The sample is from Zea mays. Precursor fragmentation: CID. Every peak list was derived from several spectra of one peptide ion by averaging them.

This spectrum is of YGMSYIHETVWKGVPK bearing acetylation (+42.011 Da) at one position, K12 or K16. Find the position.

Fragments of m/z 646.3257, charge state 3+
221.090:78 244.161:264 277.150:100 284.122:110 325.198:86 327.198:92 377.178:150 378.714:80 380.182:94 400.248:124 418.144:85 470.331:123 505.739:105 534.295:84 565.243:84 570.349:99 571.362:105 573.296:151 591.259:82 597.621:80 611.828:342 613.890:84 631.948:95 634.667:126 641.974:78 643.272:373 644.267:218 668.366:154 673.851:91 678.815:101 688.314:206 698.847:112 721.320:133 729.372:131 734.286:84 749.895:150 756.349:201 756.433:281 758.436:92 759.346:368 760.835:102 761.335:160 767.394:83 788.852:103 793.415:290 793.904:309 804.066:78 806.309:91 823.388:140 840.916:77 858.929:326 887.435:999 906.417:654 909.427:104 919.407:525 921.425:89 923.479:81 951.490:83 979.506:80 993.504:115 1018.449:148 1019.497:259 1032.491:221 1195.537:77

The answer is K12, corresponding to YGMSYIHETVWK[Acetyl]GVPK. Looking at y2 at 244.161 and y4 at 400.248, the match is with K12, not with K16.

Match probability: 98%
Peak annotations: 221.09 = b2; 244.16 = y2; 327.20 = internal K[Acetyl]GV; 378.71 = y6++; 380.18 = internal IHE; 400.25 = y4; 534.30 = y9-H2O++; 570.35 = y5; 591.26 = b10++; 611.83 = y10++; 668.37 = y11++; 749.90 = y12++; 756.43 = y6; 760.84 = b12-NH3++; 761.34 = b12-NH3++ isotope; 788.85 = b13-H2O++; 793.42 = y13++; 793.90 = y13++ isotope; 858.93 = y14++; 887.44 = y15++